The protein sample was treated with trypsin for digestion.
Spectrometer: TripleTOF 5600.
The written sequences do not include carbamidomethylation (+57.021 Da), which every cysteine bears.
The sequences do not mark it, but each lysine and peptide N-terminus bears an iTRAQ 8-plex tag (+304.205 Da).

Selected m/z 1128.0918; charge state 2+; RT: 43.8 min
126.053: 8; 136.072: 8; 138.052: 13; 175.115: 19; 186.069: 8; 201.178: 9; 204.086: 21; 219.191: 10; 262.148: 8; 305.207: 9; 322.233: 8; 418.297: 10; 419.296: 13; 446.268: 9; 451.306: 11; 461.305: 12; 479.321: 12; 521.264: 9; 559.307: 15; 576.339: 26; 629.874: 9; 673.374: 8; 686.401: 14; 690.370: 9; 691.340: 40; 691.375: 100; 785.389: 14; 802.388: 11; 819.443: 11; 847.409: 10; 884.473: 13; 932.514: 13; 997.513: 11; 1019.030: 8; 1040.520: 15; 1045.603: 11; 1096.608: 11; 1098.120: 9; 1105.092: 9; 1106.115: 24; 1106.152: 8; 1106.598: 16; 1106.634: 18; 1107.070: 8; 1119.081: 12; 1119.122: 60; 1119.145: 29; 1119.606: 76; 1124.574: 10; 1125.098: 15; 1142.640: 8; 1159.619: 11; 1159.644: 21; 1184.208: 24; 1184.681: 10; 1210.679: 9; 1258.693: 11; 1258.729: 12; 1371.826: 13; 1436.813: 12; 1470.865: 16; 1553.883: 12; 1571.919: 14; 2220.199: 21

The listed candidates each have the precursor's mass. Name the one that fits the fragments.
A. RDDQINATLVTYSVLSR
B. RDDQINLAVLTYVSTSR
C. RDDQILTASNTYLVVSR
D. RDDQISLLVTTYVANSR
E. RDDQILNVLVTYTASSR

Candidate E.

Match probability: 99%
Ions assigned: 691.375: b3, 1119.606: parent-NH3++, 1119.122: parent-H2O++, 576.339: b2, 1159.644: b7, 1470.865: b10, 559.307: b2-NH3, 686.401: b9++, 785.389: y7, 1571.919: b11, 932.514: b5, 1436.813: y13, 1553.883: b11-H2O, 461.305: b1, 1258.693: b8, 802.388: b4-NH3, 1096.608: y10, 997.513: y9, 1045.603: b6, 521.264: y5, 262.148: y2